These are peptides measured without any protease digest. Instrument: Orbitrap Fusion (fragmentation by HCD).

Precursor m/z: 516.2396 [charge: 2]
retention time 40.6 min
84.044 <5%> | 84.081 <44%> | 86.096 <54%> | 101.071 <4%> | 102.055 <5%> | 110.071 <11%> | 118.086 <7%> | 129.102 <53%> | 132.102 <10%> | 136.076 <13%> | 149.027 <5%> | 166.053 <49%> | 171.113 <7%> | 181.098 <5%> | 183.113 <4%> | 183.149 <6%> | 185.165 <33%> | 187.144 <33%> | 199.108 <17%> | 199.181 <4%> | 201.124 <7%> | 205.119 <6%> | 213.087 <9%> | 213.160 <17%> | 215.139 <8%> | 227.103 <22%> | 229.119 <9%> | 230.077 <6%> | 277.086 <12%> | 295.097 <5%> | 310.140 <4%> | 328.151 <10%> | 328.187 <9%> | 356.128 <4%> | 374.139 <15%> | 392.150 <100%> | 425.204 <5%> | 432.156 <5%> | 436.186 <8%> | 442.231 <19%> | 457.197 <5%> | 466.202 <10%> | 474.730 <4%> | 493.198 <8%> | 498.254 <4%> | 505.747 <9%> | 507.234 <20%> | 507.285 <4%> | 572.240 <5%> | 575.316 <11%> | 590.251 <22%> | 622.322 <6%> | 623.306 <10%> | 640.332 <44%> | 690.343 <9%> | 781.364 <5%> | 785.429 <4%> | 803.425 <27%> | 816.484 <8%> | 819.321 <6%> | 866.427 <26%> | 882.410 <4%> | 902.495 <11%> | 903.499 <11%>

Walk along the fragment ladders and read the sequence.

Precursor at m/z 516.2396 and 2+, hence neutral mass 1030.465 Da.

Starting from water plus a proton (19.018), the y series reads from the C-terminus:
y1 166.053: +147.035 = M(+15.99)
y2 295.097: +129.044 = E
y3 392.150: +97.053 = P
y4 493.198: +101.048 = T
y5 590.251: +97.053 = P
y7 819.321: +229.070 = tentatively D + N, order unknown
From: last y ion; to: whole peptide (MH+); difference: 212.15 = tentatively L/I + V, order unknown

b series (read from the N-terminus; start 1.007, a proton):
b2 213.160: +212.153 = tentatively L/I + V, order unknown
b3 328.187: +115.027 = D
b4 442.231: +114.044 = N
b6 640.332: +198.101 = tentatively P + T, order unknown
b8 866.427: +226.095 = tentatively E + P, order unknown
(MH+ - H2O) less the final b ion: 147.03 = M(+15.99)

From these steps alone: [212.153]DNPTPEM[Oxidation].

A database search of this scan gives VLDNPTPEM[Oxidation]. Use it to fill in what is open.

- VL: calculated 212.152, observed 212.153
Calculated mass 1030.464 Da; observed 1030.465 Da.

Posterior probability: 0.99
Assignments: 166.053 y1; 295.097 y2; 392.150 y3; 493.198 y4; 590.251 y5; 819.321 y7; 213.160 b2; 328.187 b3; 442.231 b4; 640.332 b6; 866.427 b8; 277.086 y2-H2O; 328.151 y3-CH4SO; 374.139 y3-H2O; 572.240 y5-H2O; 425.204 b4-NH3; 622.322 b6-H2O; 623.306 b6-NH3; 185.165 a2; 507.234 precursor-H2O²⁺; 171.113 PT-CO internal; 181.098 PT-H2O internal; 199.108 PT internal; 201.124 LD-CO internal; 227.103 PE internal; 229.119 LD internal; 230.077 DN internal; 84.044 Imm-E-H2O; 86.096 Imm-L/I; 102.055 Imm-E